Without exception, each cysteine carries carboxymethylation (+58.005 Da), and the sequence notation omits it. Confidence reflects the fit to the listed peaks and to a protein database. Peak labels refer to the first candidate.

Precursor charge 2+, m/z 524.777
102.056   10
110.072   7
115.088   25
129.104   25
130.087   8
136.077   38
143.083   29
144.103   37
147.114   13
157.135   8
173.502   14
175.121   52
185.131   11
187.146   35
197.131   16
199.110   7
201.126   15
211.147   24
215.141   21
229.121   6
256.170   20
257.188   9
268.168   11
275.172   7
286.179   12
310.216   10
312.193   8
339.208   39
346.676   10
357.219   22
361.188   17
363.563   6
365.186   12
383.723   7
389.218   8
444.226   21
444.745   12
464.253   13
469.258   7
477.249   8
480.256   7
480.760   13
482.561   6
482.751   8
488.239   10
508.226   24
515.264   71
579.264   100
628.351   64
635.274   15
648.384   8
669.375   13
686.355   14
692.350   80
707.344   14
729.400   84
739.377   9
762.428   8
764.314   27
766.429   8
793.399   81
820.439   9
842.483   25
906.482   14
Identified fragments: 175.121 is y1, 361.188 is y3, 508.226 is y4, 579.264 is y5, 692.350 is y6, 346.676 is y6 2+, 793.399 is y7, 906.482 is y8, 143.083 is b2, 256.170 is b3, 357.219 is b4, 444.226 is y4-CH4SO, 515.264 is y5-CH4SO, 628.351 is y6-CH4SO, 729.400 is y7-CH4SO, 842.483 is y8-CH4SO, 444.745 is y8-H2O 2+, 480.256 is y9-H2O 2+, 339.208 is b4-H2O, 115.088 is a2, 268.168 is int(ALT-H2O), 286.179 is int(ALT)
Potential peptides:
* AALTLAM[Oxidation]ADR: confident
Molecular formula: C43H77N13O15S | Theoretical neutral mass: 1047.5383 Da | Intensity explained: 60% | Residues whose order the peaks leave open: A8-D9

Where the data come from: Sample from Sus scrofa. Vocal fold dECM made by NaCl lysis, nuclease and isopropanol washes, then cryomilling. Lysates run as a single stacking gel band, reduced with DTT, alkylated with iodoacetic acid, trypsin digested. Nano-LC C18 3 h gradient, Orbitrap Fusion, HCD top speed. Digestion: trypsin. Instrument: Orbitrap Fusion.